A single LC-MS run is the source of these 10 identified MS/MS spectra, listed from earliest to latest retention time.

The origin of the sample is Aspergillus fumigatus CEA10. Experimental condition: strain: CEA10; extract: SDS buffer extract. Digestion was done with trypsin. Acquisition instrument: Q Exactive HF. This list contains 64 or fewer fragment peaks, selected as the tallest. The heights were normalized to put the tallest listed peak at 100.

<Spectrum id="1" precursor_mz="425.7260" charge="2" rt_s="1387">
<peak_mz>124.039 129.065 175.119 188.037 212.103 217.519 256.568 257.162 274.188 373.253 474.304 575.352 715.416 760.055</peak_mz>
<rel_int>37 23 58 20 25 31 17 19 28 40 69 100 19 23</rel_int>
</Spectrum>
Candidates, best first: {"AGM[Oxidation]TTVVR": "confident, 99%"}
Peak assignments: 129.065: b2; 175.119: y1; 212.103: b3-CH4SO; 257.162: y2-NH3; 274.188: y2; 373.253: y3; 474.304: y4; 575.352: y5

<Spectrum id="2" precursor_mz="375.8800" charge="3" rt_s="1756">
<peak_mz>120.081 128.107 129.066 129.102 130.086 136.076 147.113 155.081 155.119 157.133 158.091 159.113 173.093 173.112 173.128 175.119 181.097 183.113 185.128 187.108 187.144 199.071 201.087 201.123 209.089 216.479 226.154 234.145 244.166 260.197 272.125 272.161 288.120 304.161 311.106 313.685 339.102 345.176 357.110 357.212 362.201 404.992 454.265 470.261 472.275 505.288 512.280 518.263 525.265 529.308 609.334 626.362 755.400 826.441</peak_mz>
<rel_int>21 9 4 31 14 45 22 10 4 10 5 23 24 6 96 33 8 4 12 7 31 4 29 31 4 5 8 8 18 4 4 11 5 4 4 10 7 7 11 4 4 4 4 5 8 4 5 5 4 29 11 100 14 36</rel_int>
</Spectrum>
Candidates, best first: {"VSIAEPPKER": "confident, 99%"}
Peak assignments: 158.091: y1-NH3; 159.113: a2; 175.119: y1; 187.108: b2; 272.161: internal-SIA; 304.161: y2; 313.685: y5²⁺; 470.261: y8²⁺; 512.280: y4-NH3; 529.308: y4; 609.334: y5-NH3; 626.362: y5; 755.400: y6; 826.441: y7

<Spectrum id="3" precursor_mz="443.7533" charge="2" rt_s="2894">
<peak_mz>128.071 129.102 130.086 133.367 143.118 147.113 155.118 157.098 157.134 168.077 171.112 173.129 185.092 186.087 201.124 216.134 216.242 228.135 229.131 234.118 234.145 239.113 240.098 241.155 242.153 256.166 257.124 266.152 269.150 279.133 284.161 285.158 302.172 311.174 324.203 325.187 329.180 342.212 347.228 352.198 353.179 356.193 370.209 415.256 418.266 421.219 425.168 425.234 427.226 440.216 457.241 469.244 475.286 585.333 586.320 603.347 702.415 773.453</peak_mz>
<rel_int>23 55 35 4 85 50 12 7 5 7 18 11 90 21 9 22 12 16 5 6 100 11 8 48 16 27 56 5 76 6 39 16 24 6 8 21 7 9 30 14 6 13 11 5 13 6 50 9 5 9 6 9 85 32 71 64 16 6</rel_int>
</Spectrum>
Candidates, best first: {"[Acetyl]-AAVQGAISK": "confident, 99%"}
Peak assignments: 129.102: y1-H2O; 130.086: y1-NH3; 143.118: internal-AV-CO; 147.113: y1; 157.098: a2; 171.112: internal-AV; 185.092: b2; 186.087: internal-QG; 201.124: y4-NH3²⁺; 216.134: y2-H2O; 228.135: internal-VQ; 234.145: y2; 256.166: a3; 257.124: internal-QGA; 266.152: b3-H2O; 284.161: b3; 285.158: internal-VQG; 329.180: internal-GAIS; 347.228: y3; 356.193: internal-AVQG; 370.209: internal-QGAI; 418.266: y4; 469.244: b5; 475.286: y5; 585.333: y6-H2O; 586.320: y6-NH3; 603.347: y6; 702.415: y7; 773.453: y8

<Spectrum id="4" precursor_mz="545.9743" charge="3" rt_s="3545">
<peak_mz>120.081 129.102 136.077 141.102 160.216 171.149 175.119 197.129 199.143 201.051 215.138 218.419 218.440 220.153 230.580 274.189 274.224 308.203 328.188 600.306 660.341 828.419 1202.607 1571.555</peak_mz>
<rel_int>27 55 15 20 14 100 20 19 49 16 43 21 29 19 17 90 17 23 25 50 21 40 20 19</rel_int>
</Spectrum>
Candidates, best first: {"VVEIAPAKDLPNDVR": "fairly confident, 90%"}
Peak assignments: 171.149: a2; 175.119: y1; 199.143: b2; 274.189: y2; 328.188: b3; 600.306: y5; 828.419: y7

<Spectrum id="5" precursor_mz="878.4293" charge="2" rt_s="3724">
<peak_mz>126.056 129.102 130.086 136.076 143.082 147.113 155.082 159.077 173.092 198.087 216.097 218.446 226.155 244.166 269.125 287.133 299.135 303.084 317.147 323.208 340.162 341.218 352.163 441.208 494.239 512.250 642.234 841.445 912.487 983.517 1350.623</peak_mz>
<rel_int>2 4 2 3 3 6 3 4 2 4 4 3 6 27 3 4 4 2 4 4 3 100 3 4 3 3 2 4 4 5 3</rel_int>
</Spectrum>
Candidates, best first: {"AATGGTADQAADSAAGVPPK": "fairly confident, 90%"}
Peak assignments: 129.102: y1-H2O; 130.086: y1-NH3; 143.082: b2; 147.113: y1; 155.082: internal-AT-H2O; 159.077: internal-TG; 173.092: internal-AT; 198.087: internal-TGG-H2O; 216.097: internal-TGG; 226.155: y2-H2O; 244.166: y2; 287.133: internal-ATGG; 317.147: internal-TGGT; 323.208: y3-H2O; 340.162: b5-H2O; 341.218: y3; 441.208: b6-H2O; 512.250: b7-H2O; 841.445: y9; 912.487: y10; 983.517: y11

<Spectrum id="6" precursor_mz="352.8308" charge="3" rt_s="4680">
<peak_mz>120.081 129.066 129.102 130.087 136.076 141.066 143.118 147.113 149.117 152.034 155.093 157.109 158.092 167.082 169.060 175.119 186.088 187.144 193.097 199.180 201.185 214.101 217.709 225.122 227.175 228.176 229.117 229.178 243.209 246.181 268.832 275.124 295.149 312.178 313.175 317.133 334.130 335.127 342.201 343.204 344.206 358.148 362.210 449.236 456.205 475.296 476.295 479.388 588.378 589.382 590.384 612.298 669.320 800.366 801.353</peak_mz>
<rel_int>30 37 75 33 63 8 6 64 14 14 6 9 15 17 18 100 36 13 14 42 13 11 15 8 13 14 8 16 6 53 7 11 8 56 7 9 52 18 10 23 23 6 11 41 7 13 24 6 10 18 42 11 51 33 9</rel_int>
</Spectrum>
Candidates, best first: {"AGQMGYHHR": "confident, 99%"}
Peak assignments: 129.066: b2; 136.076: immonium Y; 157.109: y1-H2O; 158.092: y1-NH3; 175.119: y1; 225.122: y3²⁺; 295.149: y2-NH3; 312.178: y2; 358.148: internal-GYH; 449.236: y3; 456.205: y7-NH3²⁺; 612.298: y4; 669.320: y5; 800.366: y6

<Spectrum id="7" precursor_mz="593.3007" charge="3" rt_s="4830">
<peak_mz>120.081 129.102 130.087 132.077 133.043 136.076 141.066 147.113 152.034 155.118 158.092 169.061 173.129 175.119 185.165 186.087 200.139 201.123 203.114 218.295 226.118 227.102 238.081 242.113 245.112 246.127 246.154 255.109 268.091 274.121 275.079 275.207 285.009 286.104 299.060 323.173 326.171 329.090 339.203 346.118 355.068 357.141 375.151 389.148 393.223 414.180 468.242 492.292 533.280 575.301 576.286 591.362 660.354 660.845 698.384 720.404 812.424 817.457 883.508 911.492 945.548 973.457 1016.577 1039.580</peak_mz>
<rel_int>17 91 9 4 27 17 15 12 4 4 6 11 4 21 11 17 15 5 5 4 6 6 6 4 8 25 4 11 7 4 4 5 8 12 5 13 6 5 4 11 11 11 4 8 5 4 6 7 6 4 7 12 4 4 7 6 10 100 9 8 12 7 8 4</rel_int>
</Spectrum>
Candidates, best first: {"ANC[Carbamidomethyl]IDSTAKPEVVFAR": "confident, 99%"}
Peak assignments: 120.081: immonium F; 133.043: immonium C(cam); 158.092: a2; 169.061: b2-NH3; 175.119: y1; 186.087: b2; 246.154: y2; 326.171: internal-PEV; 329.090: b3-NH3; 346.118: b3; 375.151: internal-DSTA; 389.148: internal-C[Carbamidomethyl]ID; 393.223: y3; 492.292: y4; 591.362: y5; 660.354: y12²⁺; 720.404: y6; 817.457: y7; 945.548: y8

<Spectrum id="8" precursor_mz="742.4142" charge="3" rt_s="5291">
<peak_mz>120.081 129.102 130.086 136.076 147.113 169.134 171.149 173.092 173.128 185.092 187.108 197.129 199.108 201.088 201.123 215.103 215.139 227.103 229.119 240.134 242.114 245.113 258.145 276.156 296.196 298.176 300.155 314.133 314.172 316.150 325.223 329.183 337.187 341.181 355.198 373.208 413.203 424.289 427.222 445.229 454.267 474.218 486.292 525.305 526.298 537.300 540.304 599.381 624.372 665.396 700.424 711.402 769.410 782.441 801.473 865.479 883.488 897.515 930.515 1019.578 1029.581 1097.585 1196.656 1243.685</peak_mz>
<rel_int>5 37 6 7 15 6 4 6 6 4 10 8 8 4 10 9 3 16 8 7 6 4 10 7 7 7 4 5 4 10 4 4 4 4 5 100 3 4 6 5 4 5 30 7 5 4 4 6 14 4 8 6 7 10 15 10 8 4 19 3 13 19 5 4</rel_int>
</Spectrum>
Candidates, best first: {"AEKPVVSATVDVVETTILPEK": "confident, 99%"}
Peak assignments: 129.102: y1-H2O; 130.086: y1-NH3; 147.113: y1; 169.134: internal-PV-CO; 173.092: a2; 173.128: internal-TV-CO; 187.108: y3²⁺; 197.129: internal-PV; 199.108: internal-PE-CO; 201.088: b2; 201.123: internal-TV; 215.103: internal-VD; 215.139: internal-TI; 227.103: internal-PE; 229.119: internal-VE; 258.145: y2-H2O; 276.156: y2; 296.196: internal-PVV; 314.172: internal-VDV; 316.150: internal-TVD; 325.223: internal-KPV; 329.183: b3; 355.198: y3-H2O; 373.208: y3; 424.289: internal-KPVV; 445.229: internal-ETTI; 454.267: internal-EKPV; 486.292: y4; 525.305: b5; 599.381: y5; 624.372: b6; 700.424: y6; 711.402: b7; 782.441: b8; 801.473: y7; 865.479: b9-H2O; 883.488: b9; 930.515: y8; 1029.581: y9; 1097.585: b11; 1196.656: b12; 1243.685: y11

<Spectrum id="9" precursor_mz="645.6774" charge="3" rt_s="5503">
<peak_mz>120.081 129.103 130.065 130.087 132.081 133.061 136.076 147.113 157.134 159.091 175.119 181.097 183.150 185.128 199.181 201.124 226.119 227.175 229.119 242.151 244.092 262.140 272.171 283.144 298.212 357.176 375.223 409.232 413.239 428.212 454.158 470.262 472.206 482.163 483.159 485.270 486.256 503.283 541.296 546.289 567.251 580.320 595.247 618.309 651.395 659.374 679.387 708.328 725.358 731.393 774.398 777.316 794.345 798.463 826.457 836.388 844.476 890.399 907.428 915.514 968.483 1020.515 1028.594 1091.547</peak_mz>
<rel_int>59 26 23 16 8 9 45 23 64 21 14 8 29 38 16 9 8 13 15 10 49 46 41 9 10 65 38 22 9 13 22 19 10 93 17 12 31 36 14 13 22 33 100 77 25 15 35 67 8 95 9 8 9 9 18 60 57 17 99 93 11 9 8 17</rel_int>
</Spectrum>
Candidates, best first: {"DDNHIIQAIAILDQLDK": "confident, 99%"}
Peak assignments: 129.103: y1-H2O; 130.087: y1-NH3; 147.113: y1; 157.134: internal-AI-CO; 185.128: internal-AI; 199.181: internal-II-CO; 201.124: internal-LD-CO; 227.175: internal-II; 229.119: internal-LD; 242.151: internal-IQ; 244.092: internal-DQ; 262.140: y2; 298.212: internal-IAI; 357.176: internal-LDQ; 375.223: y3; 413.239: internal-AILD; 470.262: internal-ILDQ; 472.206: internal-DQLD; 482.163: b4; 485.270: y4-H2O; 486.256: y4-NH3; 503.283: y4; 567.251: a5; 595.247: b5; 618.309: y5; 708.328: b6; 731.393: y6; 836.388: b7; 844.476: y7; 890.399: b8-NH3; 907.428: b8; 915.514: y8; 1020.515: b9; 1028.594: y9; 1091.547: b10

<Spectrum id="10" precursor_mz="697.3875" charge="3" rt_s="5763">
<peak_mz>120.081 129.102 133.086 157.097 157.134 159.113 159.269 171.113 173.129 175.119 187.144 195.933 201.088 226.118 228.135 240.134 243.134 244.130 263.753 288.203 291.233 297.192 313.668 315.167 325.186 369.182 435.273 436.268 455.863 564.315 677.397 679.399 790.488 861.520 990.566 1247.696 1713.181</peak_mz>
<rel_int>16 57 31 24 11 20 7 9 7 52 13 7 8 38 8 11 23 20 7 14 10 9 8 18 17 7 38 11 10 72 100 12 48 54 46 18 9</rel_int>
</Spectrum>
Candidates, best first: {"GVSVQASTLGSLEALLEFLR": "confident, 99%"}
Peak assignments: 120.081: immonium F; 129.102: a2; 157.097: b2; 171.113: internal-LG; 175.119: y1; 201.088: internal-EA; 226.118: b3-H2O; 228.135: internal-VQ; 243.134: internal-LE; 244.130: b3; 288.203: y2; 315.167: internal-SVQ; 325.186: b4-H2O; 435.273: y3; 564.315: y4; 677.397: y5; 790.488: y6; 861.520: y7; 990.566: y8; 1247.696: y11